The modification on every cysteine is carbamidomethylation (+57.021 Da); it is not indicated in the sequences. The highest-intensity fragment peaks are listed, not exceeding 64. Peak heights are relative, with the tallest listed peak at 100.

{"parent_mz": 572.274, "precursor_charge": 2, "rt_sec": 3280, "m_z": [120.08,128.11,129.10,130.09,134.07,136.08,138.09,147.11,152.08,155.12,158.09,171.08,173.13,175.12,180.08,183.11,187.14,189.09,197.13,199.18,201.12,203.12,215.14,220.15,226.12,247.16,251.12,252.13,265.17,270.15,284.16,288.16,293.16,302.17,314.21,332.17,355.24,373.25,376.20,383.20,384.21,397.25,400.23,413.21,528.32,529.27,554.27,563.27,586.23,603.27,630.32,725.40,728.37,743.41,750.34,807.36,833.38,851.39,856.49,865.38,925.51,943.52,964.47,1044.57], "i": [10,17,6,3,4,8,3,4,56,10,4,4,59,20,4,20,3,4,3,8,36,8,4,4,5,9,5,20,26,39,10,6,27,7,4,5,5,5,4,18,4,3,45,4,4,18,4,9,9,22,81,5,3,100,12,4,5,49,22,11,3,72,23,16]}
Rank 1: (+42.01)-HLTFPGNCR
Confidence in the match: likely, 75%
Peaks accounted for: a(1) (152.08), y(7) (851.39), b(2) (293.16), a(2) (265.17), y(8) (964.47), y(5) (603.27), y(1) (175.12), y(6) (750.34), imm(F) (120.08), parent-H2O++ (563.27), b(3)-H2O (376.20), b(1) (180.08), y(1)-NH3 (158.09)

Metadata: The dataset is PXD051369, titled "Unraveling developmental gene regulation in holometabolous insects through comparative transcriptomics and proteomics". Sample origin: Bombyx mori. Recorded for this sample: material: whole animal; time: pupa, day 3 post-pupation; stage: pupa. Proteolytic enzyme: trypsin. Peptides were fragmented with HCD and the spectra were recorded on Orbitrap Exploris 480.